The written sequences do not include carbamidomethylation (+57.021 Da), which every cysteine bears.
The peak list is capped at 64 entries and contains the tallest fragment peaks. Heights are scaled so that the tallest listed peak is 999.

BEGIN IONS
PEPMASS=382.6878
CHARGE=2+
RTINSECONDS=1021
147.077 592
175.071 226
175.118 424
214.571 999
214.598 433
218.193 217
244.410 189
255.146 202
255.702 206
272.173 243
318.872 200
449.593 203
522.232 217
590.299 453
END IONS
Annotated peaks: 147.077 -> a2; 175.071 -> b2; 175.118 -> y1; 255.146 -> y2-17; 272.173 -> y2; 590.299 -> y5
Peptide call: SSGFNPR 98%
Mods: none
Chemical formula: C32H49N11O11
Monoisotopic mass: 763.3613 Da
Order not fixed by the main ion series: G3-N5

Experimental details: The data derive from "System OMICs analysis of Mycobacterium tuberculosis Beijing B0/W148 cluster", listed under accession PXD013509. Source organism: Mycobacterium tuberculosis. Conditions of this sample: material: cells; medium: Middlebrook 7H9 with OADC; extract: whole-cell lysate, in-gel trypsin digest. For digestion, trypsin was used. Measurements were performed with Q Exactive as the instrument.